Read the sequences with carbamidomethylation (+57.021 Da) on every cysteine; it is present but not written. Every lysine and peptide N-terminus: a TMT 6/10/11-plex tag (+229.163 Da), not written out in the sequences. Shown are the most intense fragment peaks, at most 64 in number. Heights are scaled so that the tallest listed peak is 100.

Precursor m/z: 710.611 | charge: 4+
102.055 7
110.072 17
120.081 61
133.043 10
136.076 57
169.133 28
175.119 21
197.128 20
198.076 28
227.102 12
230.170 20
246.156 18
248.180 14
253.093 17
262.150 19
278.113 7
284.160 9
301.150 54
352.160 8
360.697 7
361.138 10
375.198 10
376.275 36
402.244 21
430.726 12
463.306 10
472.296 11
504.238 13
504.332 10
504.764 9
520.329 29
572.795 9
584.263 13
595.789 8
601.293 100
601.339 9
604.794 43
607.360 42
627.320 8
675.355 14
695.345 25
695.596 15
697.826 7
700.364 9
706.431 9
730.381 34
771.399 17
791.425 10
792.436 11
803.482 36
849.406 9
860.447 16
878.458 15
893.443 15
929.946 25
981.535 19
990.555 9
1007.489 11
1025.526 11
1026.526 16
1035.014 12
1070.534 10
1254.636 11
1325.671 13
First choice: EIEEYNCQVLVHDPLAVPEEAR
ID confidence: near certain, 99%
Molecular formula: C121[13C]4H196N31[15N]O41S
Theoretical neutral mass: 2838.4061 Da
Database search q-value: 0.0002
Source protein: Nucleotide sugar dehydrogenase (DQK91_13895, A0A6P1ZHS2)
Fragment matches:
102.055 7 immonium E
110.072 17 immonium H
120.081 61 none
133.043 10 immonium C(cam)
136.076 57 immonium Y
169.133 28 none
175.119 21 y1+
197.128 20 none
198.076 28 none
227.102 12 none
230.170 20 tag ion
246.156 18 y2+
248.180 14 none
253.093 17 none
262.150 19 none
278.113 7 none
284.160 9 none
301.150 54 y5++
352.160 8 VHD internal
360.697 7 none
361.138 10 none
375.198 10 y3+
376.275 36 none
402.244 21 none
430.726 12 none
463.306 10 none
472.296 11 b2+
504.238 13 y4+
504.332 10 none
504.764 9 none
520.329 29 none
572.795 9 none
584.263 13 y5-NH3+
595.789 8 none
601.293 100 y5+
601.339 9 b3+
604.794 43 none
607.360 42 none
627.320 8 none
675.355 14 none
695.345 25 none
695.596 15 none
697.826 7 none
700.364 9 y6+
706.431 9 none
730.381 34 b4+
771.399 17 y7+
791.425 10 none
792.436 11 none
803.482 36 none
849.406 9 none
860.447 16 none
878.458 15 none
893.443 15 b5+
929.946 25 b13++
981.535 19 y9+
990.555 9 none
1007.489 11 b6+
1025.526 11 none
1026.526 16 none
1035.014 12 b15++
1070.534 10 b16++
1254.636 11 none
1325.671 13 none
Apparently also in the isolation window: VGNYGASFIDAPVSGSK/3 at m/z 709.72, with 376.28 y1+ | 463.31 y2+ | 520.33 y3+ | 607.36 y4+ | 706.43 y5+ | 791.43 b6+ | 803.48 y6+ | 878.46 b7+ | 1025.53 b8+

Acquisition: The sample under study is from Oceanidesulfovibrio marinus. The sample: run type: fraction series; strain: CS1; material: cells. Proteolysis: trypsin. The peptide ions were fragmented by HCD; the mass spectrometer was Q Exactive Plus.